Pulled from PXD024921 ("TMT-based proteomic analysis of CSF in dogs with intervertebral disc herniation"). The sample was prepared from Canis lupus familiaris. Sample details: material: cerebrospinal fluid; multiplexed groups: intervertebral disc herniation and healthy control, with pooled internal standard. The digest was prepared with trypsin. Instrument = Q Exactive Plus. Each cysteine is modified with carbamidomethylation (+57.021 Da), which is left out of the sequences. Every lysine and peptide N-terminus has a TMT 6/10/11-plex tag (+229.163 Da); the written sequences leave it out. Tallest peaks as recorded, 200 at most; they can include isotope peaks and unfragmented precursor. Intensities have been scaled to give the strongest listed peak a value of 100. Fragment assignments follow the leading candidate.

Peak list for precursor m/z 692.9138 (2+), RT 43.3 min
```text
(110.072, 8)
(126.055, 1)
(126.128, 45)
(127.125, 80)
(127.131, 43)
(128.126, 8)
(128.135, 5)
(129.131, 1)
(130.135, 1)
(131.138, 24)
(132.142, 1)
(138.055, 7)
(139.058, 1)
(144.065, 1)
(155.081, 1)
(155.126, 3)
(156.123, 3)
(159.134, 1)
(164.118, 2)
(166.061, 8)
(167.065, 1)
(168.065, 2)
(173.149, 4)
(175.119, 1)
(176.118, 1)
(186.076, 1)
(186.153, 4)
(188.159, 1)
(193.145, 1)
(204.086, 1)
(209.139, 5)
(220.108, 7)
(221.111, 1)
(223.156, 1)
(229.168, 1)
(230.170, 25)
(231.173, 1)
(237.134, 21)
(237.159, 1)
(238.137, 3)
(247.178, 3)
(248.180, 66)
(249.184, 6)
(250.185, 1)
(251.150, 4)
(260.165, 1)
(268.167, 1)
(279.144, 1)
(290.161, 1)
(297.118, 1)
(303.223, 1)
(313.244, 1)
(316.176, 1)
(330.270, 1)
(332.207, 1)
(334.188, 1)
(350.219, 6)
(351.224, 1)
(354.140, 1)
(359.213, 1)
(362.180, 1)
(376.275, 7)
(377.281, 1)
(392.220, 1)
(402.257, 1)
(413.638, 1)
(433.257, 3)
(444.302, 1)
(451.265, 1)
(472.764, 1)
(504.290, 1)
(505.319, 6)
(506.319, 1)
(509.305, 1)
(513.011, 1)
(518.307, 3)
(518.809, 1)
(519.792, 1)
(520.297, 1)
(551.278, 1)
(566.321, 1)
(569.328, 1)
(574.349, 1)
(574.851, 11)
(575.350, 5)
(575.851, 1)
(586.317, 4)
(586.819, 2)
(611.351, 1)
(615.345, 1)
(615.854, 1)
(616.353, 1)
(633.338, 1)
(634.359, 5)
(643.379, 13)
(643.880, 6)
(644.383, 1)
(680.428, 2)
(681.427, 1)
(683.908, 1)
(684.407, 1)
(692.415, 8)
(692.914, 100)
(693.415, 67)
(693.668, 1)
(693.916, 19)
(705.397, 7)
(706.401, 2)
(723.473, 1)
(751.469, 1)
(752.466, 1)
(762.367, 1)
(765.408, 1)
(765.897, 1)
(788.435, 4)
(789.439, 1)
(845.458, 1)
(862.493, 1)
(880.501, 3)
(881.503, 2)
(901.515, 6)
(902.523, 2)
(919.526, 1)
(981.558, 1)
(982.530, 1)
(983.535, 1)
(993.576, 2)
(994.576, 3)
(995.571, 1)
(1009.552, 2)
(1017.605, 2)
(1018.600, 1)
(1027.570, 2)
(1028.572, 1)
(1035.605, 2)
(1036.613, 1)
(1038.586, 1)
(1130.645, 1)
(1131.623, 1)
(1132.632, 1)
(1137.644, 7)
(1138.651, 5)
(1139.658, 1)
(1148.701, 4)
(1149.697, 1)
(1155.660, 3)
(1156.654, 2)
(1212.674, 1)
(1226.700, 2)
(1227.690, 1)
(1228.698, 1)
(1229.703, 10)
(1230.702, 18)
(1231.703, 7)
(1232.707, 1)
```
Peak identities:
110.072,immonium H
126.128,tag reporter
127.125,tag reporter
127.131,tag reporter
128.126,tag reporter
128.135,tag reporter
129.131,tag reporter
130.135,tag reporter
131.138,tag reporter
132.142,tag reporter M+1
230.170,cleaved tag
231.173,cleaved tag M+1
376.275,y1
377.281,y1 M+1
451.265,y6-H2O²⁺
505.319,y2
506.319,y2 M+1
519.792,y7-H2O²⁺
520.297,y7-H2O²⁺ M+1
616.353,y3-H2O
634.359,y3
680.428,b4
681.427,b4 M+1
683.908,precursor-H2O²⁺
684.407,precursor-NH3²⁺
692.914,precursor²⁺
693.415,precursor²⁺ M+1
693.916,precursor²⁺ M+2
705.397,y4
706.401,y4 M+1
723.473,a5
751.469,b5
788.435,y5-H2O
789.439,y5-H2O M+1
862.493,b6-H2O
880.501,b6
881.503,b6 M+1
901.515,y6-H2O
902.523,y6-H2O M+1
919.526,y6
981.558,a7
1009.552,b7
1038.586,y7-H2O
Potential peptides:
1) VHLTAEEK | secure
Modified residues: only the fixed ones
Molecular formula: C56[13C]8H107N13[15N]2O18
Theoretical neutral mass: 1383.8128 Da
Mass error: +0.2 ppm
Matched intensity: 59%
Bond coverage: 5 of 7
Order not fixed by the main ion series: V1-H2, L3-T4